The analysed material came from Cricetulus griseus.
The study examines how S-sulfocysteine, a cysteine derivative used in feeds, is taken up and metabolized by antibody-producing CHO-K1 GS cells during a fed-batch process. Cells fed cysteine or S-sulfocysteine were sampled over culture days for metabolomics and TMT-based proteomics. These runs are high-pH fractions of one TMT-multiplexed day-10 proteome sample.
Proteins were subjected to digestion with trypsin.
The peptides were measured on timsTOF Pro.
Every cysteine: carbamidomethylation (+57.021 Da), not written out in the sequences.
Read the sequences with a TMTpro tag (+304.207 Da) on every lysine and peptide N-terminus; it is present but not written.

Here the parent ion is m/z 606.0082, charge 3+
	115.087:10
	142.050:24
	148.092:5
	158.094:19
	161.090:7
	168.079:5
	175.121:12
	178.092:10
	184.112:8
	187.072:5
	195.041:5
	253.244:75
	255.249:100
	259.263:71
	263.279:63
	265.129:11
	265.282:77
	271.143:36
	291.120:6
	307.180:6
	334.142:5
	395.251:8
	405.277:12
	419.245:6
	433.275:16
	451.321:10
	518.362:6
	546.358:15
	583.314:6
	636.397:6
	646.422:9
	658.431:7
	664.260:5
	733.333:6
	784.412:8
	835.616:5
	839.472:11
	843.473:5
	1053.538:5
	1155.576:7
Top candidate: QILEDNYGQK
Confidence: 90%
Chemical formula: C68[13C]14H132N16[15N]4O25; Monoisotopic mass: 1815.0024 Da; Explained intensity: 9%; Protein: Farnesyl pyrophosphate synthase (Fdps, A0A9J7HAE3); Residues: 351-360; Order not fixed by the main ion series: L3-Y7, G8-Q9
Marked peaks: 433.275 = b1, 546.358 = b2, 405.277 = a1, 451.321 = y1, 636.397 = y3, 518.362 = a2